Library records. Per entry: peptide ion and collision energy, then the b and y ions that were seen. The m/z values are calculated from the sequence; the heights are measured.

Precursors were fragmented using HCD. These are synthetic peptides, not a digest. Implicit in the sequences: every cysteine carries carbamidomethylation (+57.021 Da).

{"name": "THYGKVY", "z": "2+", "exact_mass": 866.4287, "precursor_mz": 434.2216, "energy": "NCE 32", "Mz": [182.081, 239.114, 281.150, 294.150, 343.685, 383.698, 402.177, 409.245, 459.199, 466.266, 587.294, 629.329, 686.362, 766.388], "I": [49.0, 100.0, 11.0, 3.0, 7.0, 28.0, 34.0, 6.0, 8.0, 12.0, 16.0, 18.0, 5.0, 3.0], "annotation": ["y1+", "b2+", "y2+", "b5++", "b6++", "y6++", "b3+", "y3+", "b4+", "y4+", "b5+", "y5+", "b6+", "y6+"]}

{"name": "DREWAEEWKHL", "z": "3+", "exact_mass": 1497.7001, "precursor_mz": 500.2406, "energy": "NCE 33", "Mz": [132.102, 269.161, 272.135, 292.171, 294.132, 329.651, 356.692, 394.172, 397.256, 401.178, 421.214, 456.732, 583.335, 587.257, 658.294, 684.310, 712.378, 787.337, 841.420, 912.457, 916.380, 1102.459], "I": [34.0, 100.0, 8.0, 16.0, 15.0, 8.0, 4.0, 4.0, 18.0, 26.0, 5.0, 4.0, 15.0, 39.0, 47.0, 4.0, 11.0, 20.0, 8.0, 2.0, 8.0, 1.0], "annotation": ["y1+", "y2+", "b2+", "y4++", "b4++", "b5++", "y5++", "b6++", "y3+", "b3+", "y6++", "y7++", "y4+", "b4+", "b5+", "b10++", "y5+", "b6+", "y6+", "y7+", "b7+", "b8+"]}

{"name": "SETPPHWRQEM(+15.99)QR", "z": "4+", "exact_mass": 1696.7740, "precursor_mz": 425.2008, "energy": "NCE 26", "Mz": [175.119, 217.082, 318.130, 396.189, 428.540, 432.211, 460.891, 494.574, 525.251, 537.588, 593.780, 642.307, 690.833], "I": [2.0, 34.0, 3.0, 10.0, 24.0, 3.0, 100.0, 81.0, 19.0, 2.0, 16.0, 97.0, 18.0], "annotation": ["y1+", "b2+", "b3+", "y8+++", "y9+++", "y6++", "y10+++", "y11+++", "y7++", "y12+++", "y8++", "y9++", "y10++"]}

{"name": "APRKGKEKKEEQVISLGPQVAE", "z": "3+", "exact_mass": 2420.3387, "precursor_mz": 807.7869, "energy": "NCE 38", "Mz": [148.060, 169.097, 219.098, 448.277, 453.293, 512.325, 543.277, 576.846, 638.410, 641.367, 705.397, 754.931, 767.452, 811.473, 854.989, 895.547, 911.531, 940.042, 1023.642, 1052.597, 1152.685, 1281.727, 1508.854], "I": [58.9, 4.2, 55.8, 6.3, 12.6, 7.4, 5.3, 6.3, 17.9, 17.9, 46.3, 75.8, 27.4, 63.1, 52.6, 23.2, 45.3, 100.0, 11.6, 12.6, 8.4, 7.4, 4.2], "annotation": ["y1+", "b2+", "y2+", "b8++", "b4+", "b9++", "y5+", "b10++", "b6+", "b11++", "b12++", "b13++", "b7+", "b14++", "b15++", "b8+", "b16++", "b17++", "b9+", "b19++", "b10+", "b11+", "b13+"]}

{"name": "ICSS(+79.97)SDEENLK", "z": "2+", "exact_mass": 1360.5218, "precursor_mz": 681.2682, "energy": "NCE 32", "Mz": [147.113, 260.197, 274.122, 361.154, 374.240, 503.282, 624.726, 747.352, 1088.414, 1248.445], "I": [38.0, 21.0, 100.0, 15.0, 35.0, 30.0, 36.0, 34.0, 91.0, 22.0], "annotation": ["y1+", "y2+", "b2+", "b3+", "y3+", "y4+", "y10++", "y6+", "y9+", "y10+"]}

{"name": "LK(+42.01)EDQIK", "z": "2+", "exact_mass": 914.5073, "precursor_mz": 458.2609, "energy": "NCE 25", "Mz": [147.113, 260.197, 284.197, 388.255, 401.719, 413.239, 503.282, 632.325, 656.325, 769.409, 802.430], "I": [13.0, 5.0, 36.0, 1.0, 26.0, 5.0, 11.0, 100.0, 6.0, 5.0, 44.0], "annotation": ["y1+", "y2+", "b2+", "y3+", "y6++", "b3+", "y4+", "y5+", "b5+", "b6+", "y6+"]}

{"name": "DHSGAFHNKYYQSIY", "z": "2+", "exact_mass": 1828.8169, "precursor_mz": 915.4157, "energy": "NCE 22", "Mz": [253.093, 724.821, 768.337, 824.879, 857.902], "I": [10.5, 21.1, 26.3, 100.0, 21.1], "annotation": ["b2+", "b12++", "b13++", "b14++", "y14++"]}

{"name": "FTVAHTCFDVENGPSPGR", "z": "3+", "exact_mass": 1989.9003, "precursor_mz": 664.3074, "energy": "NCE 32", "Mz": [165.100, 175.119, 232.140, 249.123, 257.143, 285.653, 329.193, 342.675, 348.192, 416.225, 513.278, 540.234, 556.288, 570.299, 589.769, 657.336, 684.342, 739.822, 786.847, 813.385, 817.366, 871.899, 912.453, 964.435, 1027.480, 1079.462, 1178.530, 1307.573], "I": [2.0, 14.0, 5.0, 28.0, 28.0, 5.0, 55.0, 2.0, 2.0, 22.0, 94.0, 27.0, 12.0, 86.0, 2.0, 12.0, 100.0, 7.0, 2.0, 45.0, 15.0, 5.0, 10.0, 8.0, 3.0, 65.0, 18.0, 12.0], "annotation": ["y3++", "y1+", "y2+", "b2+", "y5++", "y6++", "y3+", "y7++", "b3+", "y4+", "y5+", "b9++", "b5+", "y6+", "b10++", "b6+", "y7+", "b13++", "y14++", "y8+", "b7+", "y16++", "y9+", "b8+", "y10+", "b9+", "b10+", "b11+"]}

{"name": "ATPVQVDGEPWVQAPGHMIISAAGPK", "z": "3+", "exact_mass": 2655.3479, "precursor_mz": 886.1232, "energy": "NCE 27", "Mz": [147.113, 173.092, 244.166, 270.145, 301.187, 369.213, 372.224, 497.272, 512.784, 530.293, 589.821, 596.340, 625.340, 643.377, 689.369, 711.367, 738.903, 756.461, 768.389, 831.943, 880.469, 897.431, 944.991, 973.501, 1031.015, 1080.549, 1107.554, 1144.578, 1178.635, 1194.112, 1242.639, 1249.672, 1377.731, 1476.799, 1759.931], "I": [1.2, 3.5, 3.5, 3.5, 2.3, 7.0, 2.3, 7.0, 2.3, 3.5, 18.6, 8.1, 10.5, 3.5, 4.7, 2.3, 7.0, 2.3, 2.3, 1.2, 100.0, 3.5, 4.7, 23.3, 38.4, 38.4, 2.3, 20.9, 38.4, 4.7, 7.0, 12.8, 8.1, 2.3, 2.3], "annotation": ["y1+", "b2+", "y2+", "b3+", "y3+", "b4+", "y4+", "b5+", "y10++", "y6+", "y12++", "b6+", "y13++", "y7+", "y14++", "b7+", "y15++", "y8+", "b8+", "y16++", "y17++", "b9+", "y18++", "y19++", "y20++", "y21++", "b21++", "y22++", "y12+", "y23++", "y24++", "y13+", "y14+", "y15+", "y17+"]}